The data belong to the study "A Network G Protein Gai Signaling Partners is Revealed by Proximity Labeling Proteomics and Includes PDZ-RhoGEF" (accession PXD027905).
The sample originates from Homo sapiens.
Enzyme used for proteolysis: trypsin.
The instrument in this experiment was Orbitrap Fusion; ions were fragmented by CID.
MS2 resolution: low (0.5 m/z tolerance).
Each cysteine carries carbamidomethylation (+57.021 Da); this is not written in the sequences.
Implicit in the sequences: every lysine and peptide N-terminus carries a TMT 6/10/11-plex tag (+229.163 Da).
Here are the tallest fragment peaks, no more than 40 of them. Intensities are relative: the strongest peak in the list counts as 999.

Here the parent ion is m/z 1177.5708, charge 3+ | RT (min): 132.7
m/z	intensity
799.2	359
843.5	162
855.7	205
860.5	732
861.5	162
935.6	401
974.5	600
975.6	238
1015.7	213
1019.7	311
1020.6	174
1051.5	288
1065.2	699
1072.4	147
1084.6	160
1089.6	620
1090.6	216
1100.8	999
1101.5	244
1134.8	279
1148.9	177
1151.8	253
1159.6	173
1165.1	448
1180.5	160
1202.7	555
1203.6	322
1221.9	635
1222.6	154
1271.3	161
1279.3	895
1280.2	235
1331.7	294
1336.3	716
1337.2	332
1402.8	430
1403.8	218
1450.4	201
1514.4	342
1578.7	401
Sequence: ASHLGNELEGTEELCCVAELDNPMQQK, firm
Modifications: only the fixed ones | Theoretical neutral mass: 3529.6893 Da | Precursor mass error: +0.4 ppm | Cleavages seen: 14 of 26 | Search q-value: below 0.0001 | Protein match: Phospholipid transfer protein C2CD2L (C2CD2L, O14523) | Residues: 295-321 | Order not shown by the fragments: A1-L8, G10-E13, P23-M24, Q26-K27
Peak assignments: 799.2 [b13²⁺] | 843.5 [y5-NH3] | 855.7 [b14²⁺] | 860.5 [y5] | 861.5 [y5 13C] | 935.6 [b15²⁺] | 974.5 [y6] | 975.6 [y6 13C] | 1015.7 [b16²⁺] | 1051.5 [b8] | 1065.2 [b17²⁺] | 1089.6 [y7] | 1090.6 [y7 13C] | 1100.8 [b18²⁺] | 1165.1 [b19²⁺] | 1180.5 [b9] | 1202.7 [y8] | 1203.6 [y8 13C] | 1221.9 [b20²⁺] | 1279.3 [b21²⁺] | 1331.7 [y9] | 1336.3 [b22²⁺] | 1402.8 [y10] | 1403.8 [y10 13C] | 1450.4 [b24²⁺] | 1514.4 [b25²⁺]